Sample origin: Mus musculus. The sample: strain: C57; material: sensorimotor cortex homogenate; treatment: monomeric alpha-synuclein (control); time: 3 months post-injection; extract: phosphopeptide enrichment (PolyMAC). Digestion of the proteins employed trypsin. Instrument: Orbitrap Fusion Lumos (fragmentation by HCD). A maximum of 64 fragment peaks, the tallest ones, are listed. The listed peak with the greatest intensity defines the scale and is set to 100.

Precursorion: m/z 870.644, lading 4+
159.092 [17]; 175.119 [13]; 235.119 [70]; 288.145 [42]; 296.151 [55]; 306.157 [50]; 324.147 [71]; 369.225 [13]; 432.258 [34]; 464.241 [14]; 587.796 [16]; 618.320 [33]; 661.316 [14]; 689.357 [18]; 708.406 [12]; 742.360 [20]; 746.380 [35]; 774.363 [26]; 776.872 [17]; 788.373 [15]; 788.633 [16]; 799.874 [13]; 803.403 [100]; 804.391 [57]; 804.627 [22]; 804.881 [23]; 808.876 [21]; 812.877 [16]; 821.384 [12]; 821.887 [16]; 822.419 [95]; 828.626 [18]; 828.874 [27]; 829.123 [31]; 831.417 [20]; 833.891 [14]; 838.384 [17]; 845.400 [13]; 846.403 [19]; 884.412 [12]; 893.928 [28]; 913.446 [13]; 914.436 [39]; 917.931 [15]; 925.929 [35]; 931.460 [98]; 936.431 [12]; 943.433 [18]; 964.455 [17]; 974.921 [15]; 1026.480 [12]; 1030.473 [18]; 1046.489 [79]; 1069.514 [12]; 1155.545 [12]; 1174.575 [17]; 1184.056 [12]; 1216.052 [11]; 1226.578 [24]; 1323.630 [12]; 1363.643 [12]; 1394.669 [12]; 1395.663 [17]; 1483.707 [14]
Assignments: [(175.119, "y1 +R"), (432.258, "y4 +GLS"), (618.320, "y6 +GE"), (689.357, "y7 +A"), (746.380, "y8 +G"), (803.403, "y9 +G"), (931.460, "y10 +Q"), (1046.489, "y11 +D"), (1174.575, "y12 +K"), (587.796, "y12^2+"), (661.316, "y13^2+ +M[+15.9949]"), (774.363, "y15^2+ +PE"), (974.921, "y18^2+ +PHS[+79.9663]"), (306.157, "b3 +APH"), (838.384, "b8"), (1323.630, "b13"), (1394.669, "b14 +A"), (913.446, "y10-18"), (914.436, "y10-17"), (1483.707, "y15-64"), (742.360, "y15-64^2+"), (808.876, "y16-98^2+"), (925.929, "y18-98^2+"), (1216.052, "y24-98^2+"), (288.145, "b3-18"), (917.931, "b18-98^2+"), (235.119, "int(PH)"), (296.151, "int(HW-28)"), (324.147, "int(HW)"), (159.092, "imm(W)"), (1395.663, "b14 iso1")]
Matches:
- APHWTSASLTEAAAHPHS[+79.9663]PEM[+15.9949]KDQGGAGEGLSR - high
Mods: phosphorylation on S18 and oxidation on M21 | Elemental formula: C143H220N45O53PS | Calculated mass: 3478.5361 Da | Matched intensity: 60% | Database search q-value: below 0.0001 | Organism: Mus musculus | Neutral mass: 3478.547 Da | Stretches of unproven order: A1-H3, W4-S8, L9-A13, P16-S18, P19-E20, G28-E29, G30-S32